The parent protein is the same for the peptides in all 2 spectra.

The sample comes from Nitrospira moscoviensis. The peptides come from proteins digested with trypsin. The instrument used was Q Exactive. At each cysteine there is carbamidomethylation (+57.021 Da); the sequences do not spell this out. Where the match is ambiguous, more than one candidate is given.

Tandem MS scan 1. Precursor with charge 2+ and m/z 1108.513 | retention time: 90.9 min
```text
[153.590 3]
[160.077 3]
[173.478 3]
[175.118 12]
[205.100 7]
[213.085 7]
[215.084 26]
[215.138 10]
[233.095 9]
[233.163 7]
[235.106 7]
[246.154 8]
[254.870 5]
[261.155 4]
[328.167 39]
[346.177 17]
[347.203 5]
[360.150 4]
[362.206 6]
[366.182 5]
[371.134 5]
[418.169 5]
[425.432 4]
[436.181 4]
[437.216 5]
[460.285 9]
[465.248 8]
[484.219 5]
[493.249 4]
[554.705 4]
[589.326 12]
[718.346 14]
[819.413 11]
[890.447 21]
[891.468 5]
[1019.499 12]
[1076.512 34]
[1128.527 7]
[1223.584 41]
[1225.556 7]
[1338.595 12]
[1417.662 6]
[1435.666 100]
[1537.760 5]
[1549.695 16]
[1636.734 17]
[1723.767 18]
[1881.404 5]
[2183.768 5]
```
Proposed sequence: MTLFSSNPDFGEATEELTAR
Estimated probability: 99%
Fragment matches: y13+ (1435.666) | y11+ (1223.584) | b3-H2O+ (328.167) | y10+ (1076.512) | b2-H2O+ (215.084) | y8+ (890.447) | y16+ (1723.767) | y15+ (1636.734) | b3+ (346.177) | y14+ (1549.695) | y13++ (718.346) | y9+ (1019.499) | y12+ (1338.595) | y5+ (589.326) | y1+ (175.118) | y7+ (819.413) | internal-TL (215.138) | b2+ (233.095) | y4+ (460.285) | y2+ (246.154) | a4+ (465.248) | internal-FS (235.106) | a2+ (205.100) | internal-PD (213.085) | y13-H2O+ (1417.662) | internal-TLF (362.206) | y3+ (347.203) | internal-PDF (360.150) | b4+ (493.249) | internal-FSSN (436.181)

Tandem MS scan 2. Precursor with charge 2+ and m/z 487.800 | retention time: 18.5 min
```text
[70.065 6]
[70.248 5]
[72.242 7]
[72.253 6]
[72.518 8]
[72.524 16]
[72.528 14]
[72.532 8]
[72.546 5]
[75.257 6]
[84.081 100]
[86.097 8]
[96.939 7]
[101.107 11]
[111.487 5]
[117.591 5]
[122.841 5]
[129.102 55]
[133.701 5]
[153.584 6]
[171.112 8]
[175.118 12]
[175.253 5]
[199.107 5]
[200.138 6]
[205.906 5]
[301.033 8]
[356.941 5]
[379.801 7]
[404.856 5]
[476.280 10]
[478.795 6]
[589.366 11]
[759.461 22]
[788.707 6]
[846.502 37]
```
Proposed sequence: KSGLLLTSR
Estimated probability: 99%
Fragment matches: K-NH3 immonium (84.081) | y8+ (846.502) | y7+ (759.461) | y1+ (175.118) | a1+ (101.107) | y5+ (589.366) | y4+ (476.280) | L/I immonium (86.097) | prec-H2O++ (478.795) | b2-NH3+ (199.107)

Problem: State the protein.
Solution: Beta sliding clamp (dnaN, A0A0K2G663).

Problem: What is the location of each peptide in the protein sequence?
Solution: KSGLLLTSR (236-244), MTLFSSNPDFGEATEELTAR (299-318).

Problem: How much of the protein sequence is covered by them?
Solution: The peptides cover 29 of the 375 residues, i.e. 8%.